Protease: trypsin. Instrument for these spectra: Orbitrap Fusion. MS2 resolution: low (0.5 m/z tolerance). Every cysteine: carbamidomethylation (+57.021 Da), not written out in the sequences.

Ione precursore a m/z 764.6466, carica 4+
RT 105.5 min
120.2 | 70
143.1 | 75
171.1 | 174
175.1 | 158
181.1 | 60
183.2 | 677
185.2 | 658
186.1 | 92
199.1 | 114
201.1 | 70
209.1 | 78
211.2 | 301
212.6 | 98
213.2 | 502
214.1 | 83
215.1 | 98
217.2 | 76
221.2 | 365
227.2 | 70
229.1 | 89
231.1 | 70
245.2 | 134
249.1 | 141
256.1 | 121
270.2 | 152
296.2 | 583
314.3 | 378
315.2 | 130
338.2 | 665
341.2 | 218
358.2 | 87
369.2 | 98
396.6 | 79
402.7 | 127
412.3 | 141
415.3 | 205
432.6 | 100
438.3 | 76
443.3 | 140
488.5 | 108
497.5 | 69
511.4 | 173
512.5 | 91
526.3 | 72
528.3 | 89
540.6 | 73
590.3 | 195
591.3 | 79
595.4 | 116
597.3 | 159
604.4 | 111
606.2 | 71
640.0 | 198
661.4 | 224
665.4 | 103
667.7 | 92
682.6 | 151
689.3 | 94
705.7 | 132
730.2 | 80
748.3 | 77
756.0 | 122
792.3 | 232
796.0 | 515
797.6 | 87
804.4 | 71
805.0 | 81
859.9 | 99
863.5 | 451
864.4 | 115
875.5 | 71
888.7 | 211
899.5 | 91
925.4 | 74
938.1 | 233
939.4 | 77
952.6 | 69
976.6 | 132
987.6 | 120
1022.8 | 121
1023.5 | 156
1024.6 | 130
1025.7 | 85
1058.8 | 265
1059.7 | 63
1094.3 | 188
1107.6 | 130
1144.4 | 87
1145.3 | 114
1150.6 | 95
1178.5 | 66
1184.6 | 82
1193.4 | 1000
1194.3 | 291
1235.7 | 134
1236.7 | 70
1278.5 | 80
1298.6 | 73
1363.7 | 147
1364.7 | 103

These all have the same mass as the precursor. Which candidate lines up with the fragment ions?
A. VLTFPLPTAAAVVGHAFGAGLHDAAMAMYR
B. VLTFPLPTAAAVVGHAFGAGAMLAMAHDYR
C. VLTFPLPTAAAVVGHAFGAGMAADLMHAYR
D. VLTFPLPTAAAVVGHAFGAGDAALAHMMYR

B. Matched b and y ions stand at 31 for A, 37 for B, 30 for C and 30 for D.

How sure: confident, 99%
Peaks accounted for: y1 175.1 | y2 338.2 | y3++ 227.2 | y4 590.3 | y5 661.4 | y6 792.3 | y7 863.5 | y8 976.6 | y9 1107.6 | y10 1178.5 | y11 1235.7 | y13 1363.7 | y14++ 756.0 | y16++ 859.9 | y17++ 888.7 | y18++ 938.1 | y19++ 987.6 | y21++ 1058.8 | y22++ 1094.3 | y24++ 1193.4 | y24+++ 796.0 | b2 213.2 | b3 314.3 | b4++ 231.1 | b18++ 875.5 | b20++ 939.4 | b3-H2O 296.2 | b4-H2O 443.3 | a2 185.2 | y13++ or y20+++ 682.6 | imm(F) 120.2 | y4 isotope 591.3 | y7 isotope 864.4 | y11 isotope 1236.7 | y13 isotope 1364.7